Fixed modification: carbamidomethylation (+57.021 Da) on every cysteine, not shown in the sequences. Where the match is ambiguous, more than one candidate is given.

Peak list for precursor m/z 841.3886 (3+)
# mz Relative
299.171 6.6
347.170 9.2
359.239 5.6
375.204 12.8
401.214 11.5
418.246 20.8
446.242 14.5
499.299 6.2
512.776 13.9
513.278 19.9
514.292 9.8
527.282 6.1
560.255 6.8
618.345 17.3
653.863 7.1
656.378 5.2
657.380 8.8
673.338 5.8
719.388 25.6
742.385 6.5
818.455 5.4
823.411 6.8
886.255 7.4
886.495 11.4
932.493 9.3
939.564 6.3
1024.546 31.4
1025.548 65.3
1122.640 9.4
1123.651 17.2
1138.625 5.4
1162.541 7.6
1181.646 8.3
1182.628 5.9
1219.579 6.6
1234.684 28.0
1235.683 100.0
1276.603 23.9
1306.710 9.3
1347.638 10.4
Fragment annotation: y3 +LAR = 359.239 | y5 +CV = 618.345 | y6 +T = 719.388 | y7 +V = 818.455 | y8 +N = 932.493 | y10 +N(+0.98)D = 1162.541 | y11 +G = 1219.579 | y12 +G = 1276.603 | y13 +A = 1347.638 | b5 = 560.255 | b6 +I = 673.338 | y7-17^2+ = 401.214
What it could be:
1. ACSQLIDMANAAGGN(+0.98)DNVTCVLAR (confidence 80%)
2. ACSQLIDMANAAGGNDN(+0.98)VTCVLAR (confidence 10%)
3. another sequence or form (confidence 10%)
Localization is not certain.
Organism: Myxococcus xanthus

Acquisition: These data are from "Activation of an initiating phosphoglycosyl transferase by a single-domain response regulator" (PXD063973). The sample originates from Myxococcus xanthus DK 1622. Conditions of this sample: strain: DK1622 background; material: cells. The protease used was trypsin. Instrument used: Orbitrap Exploris 480. Fragmentation used: HCD.